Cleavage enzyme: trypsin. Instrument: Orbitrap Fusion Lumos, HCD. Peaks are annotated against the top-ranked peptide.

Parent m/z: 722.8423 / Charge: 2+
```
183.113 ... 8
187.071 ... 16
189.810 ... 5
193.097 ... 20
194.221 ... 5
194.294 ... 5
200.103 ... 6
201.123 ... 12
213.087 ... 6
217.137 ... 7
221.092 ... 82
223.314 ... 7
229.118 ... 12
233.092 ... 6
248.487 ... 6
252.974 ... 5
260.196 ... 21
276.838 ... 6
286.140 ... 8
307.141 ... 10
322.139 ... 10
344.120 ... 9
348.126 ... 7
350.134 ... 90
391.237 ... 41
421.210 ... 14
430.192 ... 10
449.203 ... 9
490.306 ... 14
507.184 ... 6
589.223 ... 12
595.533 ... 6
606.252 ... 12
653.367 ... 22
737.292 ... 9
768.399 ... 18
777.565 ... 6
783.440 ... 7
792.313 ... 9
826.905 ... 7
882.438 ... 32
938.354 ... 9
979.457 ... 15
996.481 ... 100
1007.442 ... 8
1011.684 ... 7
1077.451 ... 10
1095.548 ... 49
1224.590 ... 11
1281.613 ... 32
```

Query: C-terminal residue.
Residue: lysine (K).

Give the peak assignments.
y8 at 996.481, b3 at 350.134, b2 at 221.092, y9 at 1095.548, y3 at 391.237, y11 at 1281.613, y7 at 882.438, y5 at 653.367, y2 at 260.196, a2 at 193.097, y6 at 768.399, GE internal at 187.071, y8-NH3 at 979.457, y4 at 490.306, a4 at 421.210, EV internal at 229.118, EV-CO internal at 201.123, y10 at 1224.590, a3 at 322.139, b7 at 792.313, NND internal at 344.120, b4 at 449.203, b8-NH3 at 938.354, GEV internal at 286.140, NNDY internal at 507.184

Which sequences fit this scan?
YGEVNNDYVMIK, secure, 99%